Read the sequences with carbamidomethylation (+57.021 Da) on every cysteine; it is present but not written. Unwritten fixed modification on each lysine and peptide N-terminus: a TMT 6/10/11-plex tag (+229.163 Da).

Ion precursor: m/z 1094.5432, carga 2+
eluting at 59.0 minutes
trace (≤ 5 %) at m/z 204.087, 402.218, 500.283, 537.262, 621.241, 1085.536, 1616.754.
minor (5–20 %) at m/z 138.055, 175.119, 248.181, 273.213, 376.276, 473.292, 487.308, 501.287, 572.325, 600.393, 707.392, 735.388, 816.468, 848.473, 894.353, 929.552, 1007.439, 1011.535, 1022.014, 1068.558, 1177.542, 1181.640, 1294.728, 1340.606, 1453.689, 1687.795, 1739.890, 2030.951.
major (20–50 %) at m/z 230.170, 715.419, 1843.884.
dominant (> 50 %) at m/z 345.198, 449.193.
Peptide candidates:
1. N(deam)GVAYLYGIISWGDGCGR, 99%
PTMs: deamidation on N1 | Molecular formula: C95[13C]4H147N24[15N]O29S | Monoisotopic mass: 2187.0622 Da | Precursor mass error: +4.4 ppm | Explained intensity: 75% | Backbone bonds with an ion: 13 of 17 | Protein's organism: Mus musculus | Observed mass: 2187.072 Da
Identified fragments:
ion	m/z
b1	345.198
y4	449.193
y17	1843.884
cleaved tag	230.170
b5	735.388
b6	848.473
b4	572.325
y11	1177.542
b3	501.287
b9	1181.640
y12	1340.606
y8	894.353
b8	1068.558
b7	1011.535
a3	473.292
y13	1453.689
a5	707.392
y9	1007.439
b10	1294.728
y1	175.119
y15	1687.795
b14	1739.890
y14	1616.754
b2	402.218
y6	621.241
precursor-H2O 2+	1085.536

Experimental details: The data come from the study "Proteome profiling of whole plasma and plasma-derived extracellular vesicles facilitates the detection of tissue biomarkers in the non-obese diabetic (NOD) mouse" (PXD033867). Source species: Mus musculus. Experimental condition: strain: NOD; fraction: HiRIEF fraction 02. Protease used: trypsin. Spectra from Q Exactive HF, fragmentation method HCD.